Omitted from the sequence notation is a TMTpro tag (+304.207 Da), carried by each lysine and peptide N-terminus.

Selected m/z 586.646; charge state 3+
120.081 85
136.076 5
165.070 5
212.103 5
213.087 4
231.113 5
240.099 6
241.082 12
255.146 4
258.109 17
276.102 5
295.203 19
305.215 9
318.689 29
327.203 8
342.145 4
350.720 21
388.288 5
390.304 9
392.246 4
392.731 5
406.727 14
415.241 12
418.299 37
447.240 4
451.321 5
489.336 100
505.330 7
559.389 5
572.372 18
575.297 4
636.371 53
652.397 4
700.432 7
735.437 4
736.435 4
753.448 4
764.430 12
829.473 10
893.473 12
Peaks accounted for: 120.08: immonium F; 305.22: whole tag; 505.33: b2; 753.45: b4; 392.25: b1; 652.40: b3; 255.15: y2-NH3; 735.44: b4-H2O; 575.30: y5
Match: SIFTVCLDATMPR
Conf.: 90%
Modified residues: only the fixed ones | Monoisotopic mass: 1756.9177 Da | Matched intensity: 21% | Bond coverage: 5 of 12 | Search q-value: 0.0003 | Protein match: Carnitine O-acetyltransferase (CRAT, P43155) | Protein positions: 282-294 | Precursor neutral mass: 1756.916 Da | Stretches of unproven order: V5-D8, A9-R13

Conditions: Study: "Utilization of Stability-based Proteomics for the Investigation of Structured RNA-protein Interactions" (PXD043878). The analysed material came from Homo sapiens. Recorded for this sample: strain: LNCaP; material: nuclear lysate. Proteins were proteolysed with trypsin. Recorded with HCD fragmentation (instrument: Orbitrap Exploris 480).